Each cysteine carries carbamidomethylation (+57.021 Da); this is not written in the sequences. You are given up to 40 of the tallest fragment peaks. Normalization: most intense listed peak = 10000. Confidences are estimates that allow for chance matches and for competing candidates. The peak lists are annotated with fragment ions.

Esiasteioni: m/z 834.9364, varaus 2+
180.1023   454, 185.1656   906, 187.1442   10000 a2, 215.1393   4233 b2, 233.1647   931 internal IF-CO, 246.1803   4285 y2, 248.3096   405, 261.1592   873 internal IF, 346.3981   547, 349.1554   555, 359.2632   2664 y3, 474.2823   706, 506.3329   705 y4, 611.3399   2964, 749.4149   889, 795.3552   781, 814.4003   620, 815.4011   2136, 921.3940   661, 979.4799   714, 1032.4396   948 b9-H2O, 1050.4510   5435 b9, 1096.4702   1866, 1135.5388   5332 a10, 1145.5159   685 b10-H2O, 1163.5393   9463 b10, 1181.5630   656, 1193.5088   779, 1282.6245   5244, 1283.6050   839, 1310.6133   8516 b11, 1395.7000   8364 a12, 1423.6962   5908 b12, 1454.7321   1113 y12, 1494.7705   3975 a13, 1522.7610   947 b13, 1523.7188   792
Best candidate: TLTESDRCSIFLVK - fairly high
Modifications: only the fixed ones
Chemical formula: C72H121N19O24S
Theoretical neutral mass: 1667.8553 Da
Matched intensity: 77%
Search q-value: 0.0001
Stretches of unproven order: T1-L2, T3-S9

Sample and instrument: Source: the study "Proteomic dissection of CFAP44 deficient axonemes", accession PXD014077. Sample organism: Leishmania mexicana MHOM/GT/2001/U1103. Protein cleavage by trypsin. Which instrument and fragmentation? Q Exactive and HCD.